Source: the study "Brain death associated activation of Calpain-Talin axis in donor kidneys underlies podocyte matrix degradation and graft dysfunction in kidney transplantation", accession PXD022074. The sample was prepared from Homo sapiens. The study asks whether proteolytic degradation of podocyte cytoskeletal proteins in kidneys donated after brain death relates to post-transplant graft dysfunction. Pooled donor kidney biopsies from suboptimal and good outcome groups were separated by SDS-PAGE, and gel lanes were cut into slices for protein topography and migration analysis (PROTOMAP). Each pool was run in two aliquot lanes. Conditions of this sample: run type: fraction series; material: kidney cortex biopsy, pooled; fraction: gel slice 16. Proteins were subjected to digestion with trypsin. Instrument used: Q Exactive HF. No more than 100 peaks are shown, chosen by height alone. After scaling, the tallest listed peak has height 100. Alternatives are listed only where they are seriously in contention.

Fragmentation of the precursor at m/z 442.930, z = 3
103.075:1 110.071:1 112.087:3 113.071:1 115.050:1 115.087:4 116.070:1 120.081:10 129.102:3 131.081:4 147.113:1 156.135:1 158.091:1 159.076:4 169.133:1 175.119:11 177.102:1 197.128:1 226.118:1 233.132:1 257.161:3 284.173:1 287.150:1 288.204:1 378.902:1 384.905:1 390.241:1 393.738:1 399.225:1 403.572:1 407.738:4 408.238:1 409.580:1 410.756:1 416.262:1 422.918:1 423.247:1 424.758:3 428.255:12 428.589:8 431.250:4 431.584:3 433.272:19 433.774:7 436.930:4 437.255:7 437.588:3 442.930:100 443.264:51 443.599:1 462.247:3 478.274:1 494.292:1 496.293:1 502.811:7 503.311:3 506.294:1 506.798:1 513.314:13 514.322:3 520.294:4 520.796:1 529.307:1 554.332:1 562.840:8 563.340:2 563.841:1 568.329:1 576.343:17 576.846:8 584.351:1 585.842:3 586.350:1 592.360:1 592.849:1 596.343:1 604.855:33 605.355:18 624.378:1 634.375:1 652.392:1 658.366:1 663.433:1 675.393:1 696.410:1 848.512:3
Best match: TGFRPVRPQIR [secure]
Explained intensity: 82% | From protein: D-amino-acid oxidase (DAO, P14920) | Position in protein: 280-290 | Order not shown by the fragments: T1-G2, F3-R4, P5-V6
Fragment ions: 112.09: immonium R-NH3, 120.08: immonium F, 131.08: a2, 158.09: y1-NH3, 159.08: b2, 169.13: internal PV-CO, 175.12: y1, 197.13: internal PV, 226.12: internal PQ, 257.16: y4^2, 288.20: y2, 390.24: y9^3, 399.23: b7-NH3^2, 407.74: b7^2, 408.24: b7^2 13C, 416.26: y3, 424.76: y7-NH3^2, 433.27: y7^2, 433.77: y7^2 13C, 436.93: precursor-H2O^3, 437.26: precursor-NH3^3, 437.59: precursor-NH3^3 13C, 442.93: precursor^3, 443.26: precursor^3 13C, 443.60: precursor^3 13C2, 462.25: b4, 496.29: y4-NH3, 502.81: y8-NH3^2, 503.31: y8-NH3^2 13C, 513.31: y4, 514.32: y4 13C, 520.29: b9^2, 520.80: b9^2 13C, 576.34: y9-NH3^2, 576.85: y9-NH3^2 13C, 604.86: y10-NH3^2, 605.36: y10-NH3^2 13C, 652.39: y5-NH3, 658.37: b6, 848.51: y7-NH3